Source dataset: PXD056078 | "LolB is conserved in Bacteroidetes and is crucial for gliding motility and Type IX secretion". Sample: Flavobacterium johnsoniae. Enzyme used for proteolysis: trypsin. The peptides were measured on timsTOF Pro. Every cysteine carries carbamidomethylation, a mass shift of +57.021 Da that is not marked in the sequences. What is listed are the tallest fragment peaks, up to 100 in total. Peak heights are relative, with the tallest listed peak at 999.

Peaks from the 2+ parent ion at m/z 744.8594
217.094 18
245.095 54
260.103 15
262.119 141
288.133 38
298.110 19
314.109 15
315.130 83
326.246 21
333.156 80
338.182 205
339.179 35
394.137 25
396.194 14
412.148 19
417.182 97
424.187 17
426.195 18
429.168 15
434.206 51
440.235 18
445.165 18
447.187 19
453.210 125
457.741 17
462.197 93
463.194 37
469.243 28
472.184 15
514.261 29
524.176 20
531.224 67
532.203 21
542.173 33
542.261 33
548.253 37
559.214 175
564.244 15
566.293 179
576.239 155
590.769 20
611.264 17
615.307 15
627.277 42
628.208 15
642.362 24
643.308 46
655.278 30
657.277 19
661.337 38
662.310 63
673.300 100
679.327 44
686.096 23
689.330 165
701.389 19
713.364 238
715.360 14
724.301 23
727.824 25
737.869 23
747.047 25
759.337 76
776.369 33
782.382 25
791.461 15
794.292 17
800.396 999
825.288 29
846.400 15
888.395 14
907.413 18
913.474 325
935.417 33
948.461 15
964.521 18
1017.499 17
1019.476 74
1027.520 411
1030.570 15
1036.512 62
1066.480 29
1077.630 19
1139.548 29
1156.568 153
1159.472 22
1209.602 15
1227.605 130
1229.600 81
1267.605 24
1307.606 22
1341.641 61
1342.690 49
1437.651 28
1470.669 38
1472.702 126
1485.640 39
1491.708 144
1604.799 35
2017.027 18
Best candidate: FNAENISFIDYR
Conf.: 0.99
Modified residues: none | Theoretical neutral mass: 1487.7045 Da | Precursor mass error: -0.2 ppm | Explained intensity: 66% | Measured neutral mass: 1487.704 Da | Specificity: one end was not made by the enzyme | Order taken from the database: Y11-R12
Annotated peaks: 245.095: b2-NH3, 262.119: b2, 315.130: internal NAE, 333.156: b3, 338.182: y2, 434.206: a4, 445.165: b4-NH3, 453.210: y3, 462.197: b4, 514.261: y8++, 559.214: b5-NH3, 566.293: y4, 576.239: b5, 662.310: y11-H2O++, 689.330: b6, 713.364: y5, 759.337: b7-NH3, 776.369: b7, 782.382: y6-H2O, 800.396: y6, 913.474: y7, 1019.476: b9-NH3, 1027.520: y8, 1036.512: b9, 1139.548: y9-NH3, 1156.568: y9, 1209.602: y10-H2O, 1227.605: y10, 1341.641: y11